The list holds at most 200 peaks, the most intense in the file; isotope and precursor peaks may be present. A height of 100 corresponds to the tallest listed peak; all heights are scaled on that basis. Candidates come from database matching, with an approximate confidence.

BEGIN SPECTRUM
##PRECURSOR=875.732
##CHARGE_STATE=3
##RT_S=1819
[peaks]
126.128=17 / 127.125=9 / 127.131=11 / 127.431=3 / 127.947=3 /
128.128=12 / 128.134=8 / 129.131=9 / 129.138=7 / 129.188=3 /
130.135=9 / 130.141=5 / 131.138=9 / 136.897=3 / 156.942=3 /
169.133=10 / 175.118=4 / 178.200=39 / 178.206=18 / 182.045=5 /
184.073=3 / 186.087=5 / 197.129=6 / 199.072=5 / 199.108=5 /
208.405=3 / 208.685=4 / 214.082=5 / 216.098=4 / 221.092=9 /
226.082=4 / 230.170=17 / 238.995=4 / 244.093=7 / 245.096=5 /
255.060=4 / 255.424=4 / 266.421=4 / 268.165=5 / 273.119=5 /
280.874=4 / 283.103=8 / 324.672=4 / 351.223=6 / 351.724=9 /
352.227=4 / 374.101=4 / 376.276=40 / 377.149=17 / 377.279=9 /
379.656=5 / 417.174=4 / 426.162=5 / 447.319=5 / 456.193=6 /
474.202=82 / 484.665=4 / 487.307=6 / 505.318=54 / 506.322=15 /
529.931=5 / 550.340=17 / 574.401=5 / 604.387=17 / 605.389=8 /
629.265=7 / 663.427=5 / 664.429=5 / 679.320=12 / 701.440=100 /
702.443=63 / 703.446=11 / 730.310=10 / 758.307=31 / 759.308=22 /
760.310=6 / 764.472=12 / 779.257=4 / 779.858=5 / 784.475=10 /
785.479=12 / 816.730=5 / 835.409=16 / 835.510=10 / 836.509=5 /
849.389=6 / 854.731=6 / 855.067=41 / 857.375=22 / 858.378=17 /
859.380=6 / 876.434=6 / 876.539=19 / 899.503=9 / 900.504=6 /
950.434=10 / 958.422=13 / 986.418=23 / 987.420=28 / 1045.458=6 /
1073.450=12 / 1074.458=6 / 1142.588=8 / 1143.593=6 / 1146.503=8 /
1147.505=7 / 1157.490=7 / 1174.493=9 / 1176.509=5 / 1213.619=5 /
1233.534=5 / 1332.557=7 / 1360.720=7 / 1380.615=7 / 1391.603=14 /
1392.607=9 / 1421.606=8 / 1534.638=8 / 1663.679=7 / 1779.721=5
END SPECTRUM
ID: DRNENEVESTSSANEDM[Oxidation]PVEK[TMT6plex]
Match confidence: very strong
Mods: oxidation on M17 and a TMT 6/10/11-plex tag on K21 | Bond coverage: 10 of 20 | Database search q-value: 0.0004 | Neutral mass: 2624.174 Da | Stretches of unproven order: D1-N5, S11-M17
Assignments: reporter ion = 126.128; reporter ion = 127.125; reporter ion = 127.131; reporter ion = 128.128; reporter ion = 128.134; reporter ion = 129.131; reporter ion = 129.138; reporter ion = 130.135; reporter ion = 130.141; reporter ion = 131.138; cleaved tag = 230.170; int. SAN = 273.119; y4 2+ = 351.223; y1 = 376.276; y1 M+1 = 377.279; b6 2+ = 379.656; y2-H2O = 487.307; y2 = 505.318; y2 M+1 = 506.322; y3 = 604.387; y3 M+1 = 605.389; b5 = 629.265; y4 = 701.440; y4 M+1 = 702.443; y4 M+2 = 703.446; a6 = 730.310; b6 = 758.307; b6 M+1 = 759.308; b6 M+2 = 760.310; y5-CH4SO = 784.475; b7 = 857.375; b7 M+1 = 858.378; b7 M+2 = 859.380; y6-CH4SO = 899.503; y6-CH4SO M+1 = 900.504; a8 = 958.422; b8 = 986.418; b8 M+1 = 987.420; a9 = 1045.458; b9 = 1073.450; b9 M+1 = 1074.458; y8-CH4SO = 1142.588; y8-CH4SO M+1 = 1143.593; a10 = 1146.503; a10 M+1 = 1147.505; b10 = 1174.493; y9-CH4SO = 1213.619

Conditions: The sample was obtained from Mus musculus. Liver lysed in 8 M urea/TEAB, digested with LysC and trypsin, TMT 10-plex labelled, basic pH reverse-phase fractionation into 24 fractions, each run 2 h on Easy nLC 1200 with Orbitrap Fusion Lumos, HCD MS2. Recorded for this sample: run type: fraction series; material: liver; genotype: Hlcs floxed; time: 24 h fasted; tmt mix: eGFP-injected control and iCre-injected Hlcs liver knockout; fraction: 8. The proteins underwent trypsin digestion. Run on Orbitrap Fusion Lumos, fragmented with HCD.